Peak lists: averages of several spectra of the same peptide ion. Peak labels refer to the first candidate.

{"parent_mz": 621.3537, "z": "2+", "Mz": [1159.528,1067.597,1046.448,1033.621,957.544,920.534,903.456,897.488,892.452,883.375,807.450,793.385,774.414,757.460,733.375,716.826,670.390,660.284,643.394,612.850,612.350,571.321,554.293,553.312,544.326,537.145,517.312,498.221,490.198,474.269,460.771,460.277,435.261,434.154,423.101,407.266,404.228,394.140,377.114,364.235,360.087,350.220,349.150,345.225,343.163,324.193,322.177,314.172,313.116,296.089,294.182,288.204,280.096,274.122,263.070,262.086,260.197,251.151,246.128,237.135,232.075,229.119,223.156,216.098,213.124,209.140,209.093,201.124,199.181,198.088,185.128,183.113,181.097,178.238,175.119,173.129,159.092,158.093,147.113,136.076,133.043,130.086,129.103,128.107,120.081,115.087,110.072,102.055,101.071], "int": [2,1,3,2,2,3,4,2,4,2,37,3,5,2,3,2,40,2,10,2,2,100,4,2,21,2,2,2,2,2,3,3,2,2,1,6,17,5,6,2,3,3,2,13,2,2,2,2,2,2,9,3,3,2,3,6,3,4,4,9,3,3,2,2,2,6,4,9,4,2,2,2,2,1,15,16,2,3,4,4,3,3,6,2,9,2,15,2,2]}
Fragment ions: 175.119 -> y(1), 288.204 -> y(2), 345.225 -> y(3), 474.269 -> y(4), 571.321 -> y(5), 670.390 -> y(6), 807.450 -> y(7), 404.228 -> y(7)²⁺, 920.534 -> y(8), 460.771 -> y(8)²⁺, 1033.621 -> y(9), 517.312 -> y(9)²⁺, 209.093 -> b(2), 322.177 -> b(3), 435.261 -> b(4), 897.488 -> b(8), 1067.597 -> b(10), 158.093 -> y(1)-NH3, 553.312 -> y(5)-H2O, 181.097 -> a(2), 294.182 -> a(3), 407.266 -> a(4), 612.350 -> p-H2O²⁺, 209.140 -> HV-CO internal, 223.156 -> LH-CO internal, 237.135 -> HV internal, 251.151 -> LH internal, 350.220 -> LHV internal, 364.235 -> LLH internal, 102.055 -> E immonium, 110.072 -> H immonium, 612.850 -> p-H2O²⁺ iso1
Candidate peptides: {"Q(-17.03)PLLHVPEGLR": "99%"}
Modifications: cyclisation to pyroglutamate on Q1; Calculated mass: 1240.6928 Da; Share of listed intensity explained: 61%; Source protein: Autophagy-related protein 9B (ATG9B, Q674R7); Position in protein: 173-183; Order not fixed by the main ion series: Q1-P2

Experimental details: Organism(s): Homo sapiens. The spectra were recorded with HCD fragmentation.